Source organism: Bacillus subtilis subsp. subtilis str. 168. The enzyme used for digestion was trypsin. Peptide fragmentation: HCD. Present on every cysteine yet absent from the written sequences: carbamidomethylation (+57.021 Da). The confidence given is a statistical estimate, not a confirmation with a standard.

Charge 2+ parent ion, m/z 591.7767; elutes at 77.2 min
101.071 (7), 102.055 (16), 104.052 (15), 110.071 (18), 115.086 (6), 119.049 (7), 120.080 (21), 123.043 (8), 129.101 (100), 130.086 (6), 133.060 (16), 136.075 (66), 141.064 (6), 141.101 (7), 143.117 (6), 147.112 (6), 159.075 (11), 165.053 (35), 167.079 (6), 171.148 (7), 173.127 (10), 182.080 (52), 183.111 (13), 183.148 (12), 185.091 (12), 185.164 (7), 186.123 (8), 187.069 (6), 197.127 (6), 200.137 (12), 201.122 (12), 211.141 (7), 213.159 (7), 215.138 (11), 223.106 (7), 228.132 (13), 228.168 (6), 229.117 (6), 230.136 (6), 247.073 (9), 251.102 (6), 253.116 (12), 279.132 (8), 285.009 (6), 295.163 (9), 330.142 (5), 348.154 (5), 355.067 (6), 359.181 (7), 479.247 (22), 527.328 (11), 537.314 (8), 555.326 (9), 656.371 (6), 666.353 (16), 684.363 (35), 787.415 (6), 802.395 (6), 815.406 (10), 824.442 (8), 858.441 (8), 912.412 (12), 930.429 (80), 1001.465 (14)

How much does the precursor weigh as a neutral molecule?
(m/z − 1.00728) × 2 = 1181.539 Da.

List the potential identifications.
ELRGVEMDAY
Probability correct: 99%

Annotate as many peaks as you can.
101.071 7 ?
102.055 16 a1
104.052 15 imm M
110.071 18 ?
115.086 6 ?
119.049 7 ?
120.080 21 ?
123.043 8 ?
129.101 100 ?
130.086 6 ?
133.060 16 ?
136.075 66 imm Y
141.064 6 ?
141.101 7 ?
143.117 6 ?
147.112 6 ?
159.075 11 ?
165.053 35 ?
167.079 6 ?
171.148 7 ?
173.127 10 ?
182.080 52 y1
183.111 13 ?
183.148 12 ?
185.091 12 ?
185.164 7 ?
186.123 8 ?
187.069 6 ?
197.127 6 ?
200.137 12 ?
201.122 12 ?
211.141 7 ?
213.159 7 ?
215.138 11 a2
223.106 7 ?
228.132 13 ?
228.168 6 ?
229.117 6 ?
230.136 6 ?
247.073 9 ?
251.102 6 ?
253.116 12 y2
279.132 8 ?
285.009 6 ?
295.163 9 ?
330.142 5 ?
348.154 5 ?
355.067 6 ?
359.181 7 ?
479.247 22 ?
527.328 11 a5
537.314 8 b5-H2O
555.326 9 b5
656.371 6 a6
666.353 16 b6-H2O
684.363 35 b6
787.415 6 ?
802.395 6 ?
815.406 10 b7
824.442 8 ?
858.441 8 ?
912.412 12 b8-H2O
930.429 80 b8
1001.465 14 b9

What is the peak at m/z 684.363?
m/z 684.363: b6, the first 6 residues (ELRGVE), charge 1+.

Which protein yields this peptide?
Large ribosomal subunit protein uL3 (rplC, P42920), residues 82 to 91.

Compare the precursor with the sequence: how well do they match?
The theoretical value, m/z 591.7766, yields a relative error of +0.1 ppm.